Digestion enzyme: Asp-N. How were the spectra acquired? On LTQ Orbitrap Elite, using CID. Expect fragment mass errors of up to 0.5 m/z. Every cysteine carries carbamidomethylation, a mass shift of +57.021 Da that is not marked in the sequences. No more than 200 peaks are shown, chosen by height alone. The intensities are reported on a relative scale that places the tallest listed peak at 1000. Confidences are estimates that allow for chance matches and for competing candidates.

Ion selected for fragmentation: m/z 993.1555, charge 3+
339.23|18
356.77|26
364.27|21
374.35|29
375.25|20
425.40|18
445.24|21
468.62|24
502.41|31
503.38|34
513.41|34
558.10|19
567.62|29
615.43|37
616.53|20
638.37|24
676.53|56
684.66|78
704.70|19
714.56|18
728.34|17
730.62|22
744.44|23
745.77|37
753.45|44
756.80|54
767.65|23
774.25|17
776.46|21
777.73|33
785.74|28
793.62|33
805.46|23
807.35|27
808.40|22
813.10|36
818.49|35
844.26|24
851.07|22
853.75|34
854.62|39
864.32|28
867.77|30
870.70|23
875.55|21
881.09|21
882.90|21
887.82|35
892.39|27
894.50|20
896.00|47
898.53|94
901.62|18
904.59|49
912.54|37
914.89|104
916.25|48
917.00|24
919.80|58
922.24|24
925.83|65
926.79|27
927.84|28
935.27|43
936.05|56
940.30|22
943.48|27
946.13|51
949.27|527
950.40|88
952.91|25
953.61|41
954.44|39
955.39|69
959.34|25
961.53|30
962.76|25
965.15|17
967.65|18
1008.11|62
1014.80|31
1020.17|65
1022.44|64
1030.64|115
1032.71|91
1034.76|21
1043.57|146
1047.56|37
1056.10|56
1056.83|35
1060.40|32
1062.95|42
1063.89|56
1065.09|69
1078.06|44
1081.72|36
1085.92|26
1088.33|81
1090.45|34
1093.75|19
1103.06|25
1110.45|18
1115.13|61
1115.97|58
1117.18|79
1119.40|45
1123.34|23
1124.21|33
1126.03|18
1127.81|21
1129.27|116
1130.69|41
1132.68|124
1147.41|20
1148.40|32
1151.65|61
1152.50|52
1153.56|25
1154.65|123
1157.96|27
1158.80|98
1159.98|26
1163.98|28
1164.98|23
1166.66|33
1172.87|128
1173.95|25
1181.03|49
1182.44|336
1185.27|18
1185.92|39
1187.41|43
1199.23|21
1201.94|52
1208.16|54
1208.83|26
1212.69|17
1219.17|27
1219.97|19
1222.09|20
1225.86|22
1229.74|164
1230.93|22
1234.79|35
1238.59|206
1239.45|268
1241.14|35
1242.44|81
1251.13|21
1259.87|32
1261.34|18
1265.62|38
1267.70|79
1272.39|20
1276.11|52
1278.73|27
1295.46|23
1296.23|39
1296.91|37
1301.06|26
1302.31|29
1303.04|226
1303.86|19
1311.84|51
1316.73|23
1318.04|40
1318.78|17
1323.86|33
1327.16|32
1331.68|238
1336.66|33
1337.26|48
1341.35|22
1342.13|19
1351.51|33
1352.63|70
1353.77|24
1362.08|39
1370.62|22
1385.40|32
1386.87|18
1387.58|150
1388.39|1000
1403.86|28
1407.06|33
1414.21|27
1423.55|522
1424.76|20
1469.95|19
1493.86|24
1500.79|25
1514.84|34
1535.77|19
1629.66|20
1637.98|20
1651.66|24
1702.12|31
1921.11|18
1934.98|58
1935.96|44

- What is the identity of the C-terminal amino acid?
  Asparagine, N.

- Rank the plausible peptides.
  [Acetyl]-SSQVSYLSTRGGSSNFSFEEAVLKGLAN
Match confidence: 98%
Alternatives: none found

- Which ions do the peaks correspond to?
  374.35: y(4)+
502.41: y(5)+
615.43: y(6)+
807.35: b(7)+
949.27: b(27)+++
1032.71: b(19)++
1043.57: y(10)+
1132.68: b(21)++
1151.65: b(10)+
1152.50: b(10)+ M+1
1182.44: b(22)++
1229.74: b(23)-H2O++
1238.59: b(23)++
1265.62: b(12)+
1303.04: b(24)++
1352.63: b(13)+
1353.77: b(13)+ M+1
1387.58: b(26)++
1423.55: b(27)++
1934.98: b(18)+
1935.96: b(18)+ M+1

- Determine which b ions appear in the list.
  b7, b10, b12, b13, b18, b19, b21, b22, b23, b24, b26 and b27.